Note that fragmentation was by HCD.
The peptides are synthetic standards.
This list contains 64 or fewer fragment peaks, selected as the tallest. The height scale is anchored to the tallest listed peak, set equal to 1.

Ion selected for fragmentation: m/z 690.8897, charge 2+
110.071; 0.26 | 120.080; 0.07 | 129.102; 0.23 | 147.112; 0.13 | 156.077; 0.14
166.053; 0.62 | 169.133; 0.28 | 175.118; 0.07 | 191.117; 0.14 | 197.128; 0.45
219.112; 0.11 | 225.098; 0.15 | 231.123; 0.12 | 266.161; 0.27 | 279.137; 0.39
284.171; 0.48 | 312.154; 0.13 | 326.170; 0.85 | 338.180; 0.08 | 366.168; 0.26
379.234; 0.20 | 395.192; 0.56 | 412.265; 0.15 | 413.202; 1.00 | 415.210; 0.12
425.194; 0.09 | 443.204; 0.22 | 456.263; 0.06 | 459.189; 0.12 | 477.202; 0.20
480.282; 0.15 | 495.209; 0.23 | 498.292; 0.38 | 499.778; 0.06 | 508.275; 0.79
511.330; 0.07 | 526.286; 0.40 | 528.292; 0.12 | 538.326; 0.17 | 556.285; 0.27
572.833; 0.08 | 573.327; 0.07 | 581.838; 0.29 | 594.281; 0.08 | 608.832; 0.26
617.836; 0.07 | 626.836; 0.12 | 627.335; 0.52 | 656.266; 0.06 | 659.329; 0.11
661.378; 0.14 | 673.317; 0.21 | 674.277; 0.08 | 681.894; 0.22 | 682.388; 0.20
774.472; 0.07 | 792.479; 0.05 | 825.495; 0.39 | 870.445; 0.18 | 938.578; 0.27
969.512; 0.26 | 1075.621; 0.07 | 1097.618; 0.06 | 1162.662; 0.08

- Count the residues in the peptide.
  A total of 12 residues.

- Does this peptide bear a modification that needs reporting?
  No, nothing to report.

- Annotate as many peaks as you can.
  284.171,y2
825.495,y7
581.838,y10^2+
938.578,y8
266.161,y2-H2O
556.285,b5
608.832,b11-H2O^2+
110.071,immonium H
969.512,b9
129.102,y1-H2O
443.204,b4
681.894,precursor-H2O^2+
870.445,b8
538.326,y9^2+
412.265,y3
191.117,a2
147.112,y1
528.292,a5
415.210,a4
219.112,b2
425.194,b4-H2O
1162.662,y10
338.180,int(SHL)
572.833,y10-H2O^2+
511.330,y4
1075.621,y9
617.836,b11^2+
573.327,y10-NH3^2+
120.080,immonium F
1097.618,b10

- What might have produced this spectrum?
  AFSHLSNLVKHK
Estimated confidence: 0.99

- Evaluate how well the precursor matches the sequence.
  The deviation from the calculated m/z of 690.8910 is -1.8 ppm.

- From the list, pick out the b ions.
  b2, b4, b5, b8, b9, b10 and b11.

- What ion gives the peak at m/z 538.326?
  The annotation at m/z 538.326 is y9^2+, which stands for the last 9 residues (HLSNLVKHK), charge 2+.

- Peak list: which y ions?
  y1, y2, y3, y4, y7, y8, y9 and y10.